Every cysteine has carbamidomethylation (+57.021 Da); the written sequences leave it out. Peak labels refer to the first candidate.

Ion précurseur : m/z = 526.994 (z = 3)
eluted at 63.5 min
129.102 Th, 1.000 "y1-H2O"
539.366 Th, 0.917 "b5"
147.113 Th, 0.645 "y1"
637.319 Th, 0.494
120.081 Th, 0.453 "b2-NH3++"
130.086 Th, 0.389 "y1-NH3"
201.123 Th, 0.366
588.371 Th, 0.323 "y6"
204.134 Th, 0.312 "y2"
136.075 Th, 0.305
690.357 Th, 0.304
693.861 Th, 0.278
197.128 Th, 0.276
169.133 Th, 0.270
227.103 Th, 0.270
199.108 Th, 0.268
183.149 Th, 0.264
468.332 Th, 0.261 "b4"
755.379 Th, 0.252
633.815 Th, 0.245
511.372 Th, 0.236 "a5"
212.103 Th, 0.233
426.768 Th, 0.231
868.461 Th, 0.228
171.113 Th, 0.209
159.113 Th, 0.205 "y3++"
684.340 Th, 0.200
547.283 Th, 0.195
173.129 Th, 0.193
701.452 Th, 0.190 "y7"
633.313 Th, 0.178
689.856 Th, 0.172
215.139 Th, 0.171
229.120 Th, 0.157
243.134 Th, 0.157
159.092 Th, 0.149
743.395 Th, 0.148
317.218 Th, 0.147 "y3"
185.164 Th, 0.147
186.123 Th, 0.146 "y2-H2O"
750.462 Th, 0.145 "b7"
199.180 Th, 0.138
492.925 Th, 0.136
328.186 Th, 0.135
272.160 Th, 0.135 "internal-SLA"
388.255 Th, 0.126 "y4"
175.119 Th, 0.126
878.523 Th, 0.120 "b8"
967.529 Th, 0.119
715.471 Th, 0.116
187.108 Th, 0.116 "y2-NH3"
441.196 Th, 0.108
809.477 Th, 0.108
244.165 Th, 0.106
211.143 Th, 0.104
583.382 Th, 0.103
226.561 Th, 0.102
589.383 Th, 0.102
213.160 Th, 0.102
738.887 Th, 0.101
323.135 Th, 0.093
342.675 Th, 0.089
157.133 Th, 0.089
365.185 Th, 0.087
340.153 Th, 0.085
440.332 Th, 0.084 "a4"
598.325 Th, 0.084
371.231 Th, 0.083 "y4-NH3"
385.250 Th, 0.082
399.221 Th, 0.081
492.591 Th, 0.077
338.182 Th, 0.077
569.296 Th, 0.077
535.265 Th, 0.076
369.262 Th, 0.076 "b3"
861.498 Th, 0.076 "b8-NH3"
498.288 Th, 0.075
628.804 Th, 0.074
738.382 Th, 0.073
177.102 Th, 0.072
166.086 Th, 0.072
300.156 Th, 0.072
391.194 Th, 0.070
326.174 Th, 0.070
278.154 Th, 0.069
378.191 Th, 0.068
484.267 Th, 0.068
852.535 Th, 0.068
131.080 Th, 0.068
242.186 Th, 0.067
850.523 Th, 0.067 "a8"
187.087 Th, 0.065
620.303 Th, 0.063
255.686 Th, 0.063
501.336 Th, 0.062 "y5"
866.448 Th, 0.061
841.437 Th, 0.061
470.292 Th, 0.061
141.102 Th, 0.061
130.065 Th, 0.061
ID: RVLVAPNQLSLAIGK
Estimated confidence: 99%
Modified residues: none; Formula: C71H127N21O19; Monoisotopic mass: 1577.9617 Da; Matched intensity: 37%; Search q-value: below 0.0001; Measured neutral mass: 1577.960 Da; Specificity: one end was not made by the enzyme; Order not shown by the fragments: R1-L3, P6-N7

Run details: Source species: Fervidobacterium pennivorans DSM 9078. Experimental condition: strain: DSM 9078; genome: CP003260. Digestion of the proteins employed trypsin. The instrument in this experiment was Orbitrap Exploris 480.